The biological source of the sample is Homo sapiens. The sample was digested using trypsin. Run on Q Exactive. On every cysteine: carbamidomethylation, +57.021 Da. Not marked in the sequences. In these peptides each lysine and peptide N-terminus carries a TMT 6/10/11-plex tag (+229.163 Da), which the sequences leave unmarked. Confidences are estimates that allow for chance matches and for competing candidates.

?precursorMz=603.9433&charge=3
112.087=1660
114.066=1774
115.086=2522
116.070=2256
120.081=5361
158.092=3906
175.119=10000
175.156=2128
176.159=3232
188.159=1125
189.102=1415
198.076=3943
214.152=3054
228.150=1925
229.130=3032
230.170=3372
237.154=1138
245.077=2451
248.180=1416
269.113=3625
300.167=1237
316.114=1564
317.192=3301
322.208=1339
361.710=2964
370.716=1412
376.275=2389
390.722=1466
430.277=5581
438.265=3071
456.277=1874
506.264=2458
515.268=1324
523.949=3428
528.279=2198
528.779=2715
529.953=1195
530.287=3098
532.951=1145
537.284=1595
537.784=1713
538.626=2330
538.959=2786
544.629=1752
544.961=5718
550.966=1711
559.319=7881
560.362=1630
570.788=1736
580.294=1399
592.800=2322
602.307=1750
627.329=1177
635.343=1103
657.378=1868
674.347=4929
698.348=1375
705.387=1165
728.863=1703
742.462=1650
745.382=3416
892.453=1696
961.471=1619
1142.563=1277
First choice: SRPT[Phospho]S[Phospho]FADELAAR
ID confidence: 80%
Alternatives: S[Phospho]RPTS[Phospho]FADELAAR [15%]
The fragments leave the site open.
Neutral mass: 1808.808 Da
Annotation (best match): 112.087 -> R-NH3 immonium; 120.081 -> F immonium; 158.092 -> y1-NH3; 175.119 -> y1; 228.150 -> b2-H2O++; 229.130 -> y2-NH3; 230.170 -> whole tag; 237.154 -> b2++; 300.167 -> y3-NH3; 316.114 -> internal-ADE; 317.192 -> y3; 430.277 -> y4; 456.277 -> b2-NH3; 559.319 -> y5; 674.347 -> y6; 745.382 -> y7; 892.453 -> y8; 961.471 -> y9-H3PO4